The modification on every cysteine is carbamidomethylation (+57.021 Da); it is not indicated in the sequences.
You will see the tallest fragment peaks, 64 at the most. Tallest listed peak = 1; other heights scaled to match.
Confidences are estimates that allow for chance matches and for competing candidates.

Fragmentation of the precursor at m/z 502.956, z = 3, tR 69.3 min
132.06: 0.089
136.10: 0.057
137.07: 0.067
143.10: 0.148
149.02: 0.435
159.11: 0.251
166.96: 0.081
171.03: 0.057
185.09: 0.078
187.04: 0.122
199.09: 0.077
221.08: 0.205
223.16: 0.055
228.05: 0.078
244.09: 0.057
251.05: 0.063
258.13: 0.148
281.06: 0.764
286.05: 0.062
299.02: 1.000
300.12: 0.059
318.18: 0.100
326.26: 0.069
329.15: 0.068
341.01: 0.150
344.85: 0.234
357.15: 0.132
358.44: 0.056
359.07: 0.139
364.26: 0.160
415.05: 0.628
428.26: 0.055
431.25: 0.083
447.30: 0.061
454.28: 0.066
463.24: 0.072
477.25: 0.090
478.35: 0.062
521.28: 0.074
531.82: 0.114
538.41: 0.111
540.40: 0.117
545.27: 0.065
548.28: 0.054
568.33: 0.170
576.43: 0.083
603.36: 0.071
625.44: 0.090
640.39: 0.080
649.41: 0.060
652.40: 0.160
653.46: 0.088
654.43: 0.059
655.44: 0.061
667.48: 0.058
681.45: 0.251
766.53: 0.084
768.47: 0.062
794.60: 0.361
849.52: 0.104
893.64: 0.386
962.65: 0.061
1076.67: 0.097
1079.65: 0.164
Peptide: AGEGLWVILHLYK[Label:13C(6)15N(2)] (prob. 99%)
Chemical formula: C67[13C]6H111N15[15N]2O17
Theoretical neutral mass: 1505.8486 Da
Intensity explained: 39%
Cleavages seen: 8 of 12
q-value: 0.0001
Species: Homo sapiens
Neutral mass: 1505.846 Da
Annotation: 136.10 immonium Y; 137.07 y1-H2O; 159.11 immonium W; 258.13 b3; 299.02 y7³⁺ or b6-H2O²⁺; 318.18 y2; 357.15 b7²⁺; 428.26 b5; 431.25 y3; 447.30 y7²⁺; 540.40 y8²⁺; 568.33 y4; 625.44 y10²⁺; 681.45 y5; 794.60 y6; 893.64 y7; 1076.67 b10; 1079.65 y8

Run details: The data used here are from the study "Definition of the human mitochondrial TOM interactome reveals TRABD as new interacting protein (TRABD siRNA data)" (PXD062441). Species: Homo sapiens. Experimental condition: strain: HEK293 Flp-In T-REx; material: whole cell lysate; medium: SILAC DMEM high glucose with 10% dialyzed FBS; time: 72 h after siRNA transfection; silac mix: TRABD siRNA versus non-targeting siRNA. Proteins were digested with trypsin. The peptide ions were fragmented by HCD; the mass spectrometer was Orbitrap Ascend. Fragment m/z values are accurate only to about 0.5.